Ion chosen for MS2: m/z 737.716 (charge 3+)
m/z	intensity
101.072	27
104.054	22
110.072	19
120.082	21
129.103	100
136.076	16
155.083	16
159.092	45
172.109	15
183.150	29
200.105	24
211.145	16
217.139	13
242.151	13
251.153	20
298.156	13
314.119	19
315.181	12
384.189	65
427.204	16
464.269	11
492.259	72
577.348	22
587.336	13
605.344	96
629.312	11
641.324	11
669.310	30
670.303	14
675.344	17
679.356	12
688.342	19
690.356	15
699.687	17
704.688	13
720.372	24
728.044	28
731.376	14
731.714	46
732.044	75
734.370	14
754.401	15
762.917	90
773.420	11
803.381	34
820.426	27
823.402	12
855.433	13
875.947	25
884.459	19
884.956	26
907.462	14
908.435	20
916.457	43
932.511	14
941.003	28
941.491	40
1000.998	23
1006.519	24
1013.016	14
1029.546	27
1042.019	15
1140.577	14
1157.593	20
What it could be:
1. QAMLQDPAAKQIIDEFHQK - 99%
Chemical formula: C97H155N27O30S
Calculated monoisotopic mass: 2210.1154 Da
Bonds covered: 11 of 18
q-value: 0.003
Specificity: one end was not made by the enzyme
Fragment matches:
688.34	y5
803.38	y6
916.46	y7
1029.55	y8
1157.59	y9
762.92	y13 2+
820.43	y14 2+
884.46	y15 2+
941.00	y16 2+
1006.52	y17 2+
1042.02	y18 2+
200.11	b2
129.10	y1-H2O
1140.58	y9-NH3
754.40	y13-NH3 2+
875.95	y15-NH3 2+
314.12	b3-NH3
427.20	b4-NH3
669.31	b6-H2O
908.44	b9-H2O
101.07	a1
172.11	a2
731.71	prec-H2O 3+
732.04	prec-NH3 3+
242.15	int. LQ
104.05	M immonium
110.07	H immonium
120.08	F immonium
884.96	y15 2+ iso1

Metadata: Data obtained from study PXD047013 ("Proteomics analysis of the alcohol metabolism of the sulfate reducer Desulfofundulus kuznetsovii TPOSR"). Source organism: Desulfofundulus sp. TPOSR. The sample: strain: TPOSR (DSM 110707); genome: GCF_011393055.1; material: cells; time: mid-exponential phase. Digestion enzyme: trypsin. Instrument: Orbitrap Exploris 480; fragmentation: HCD.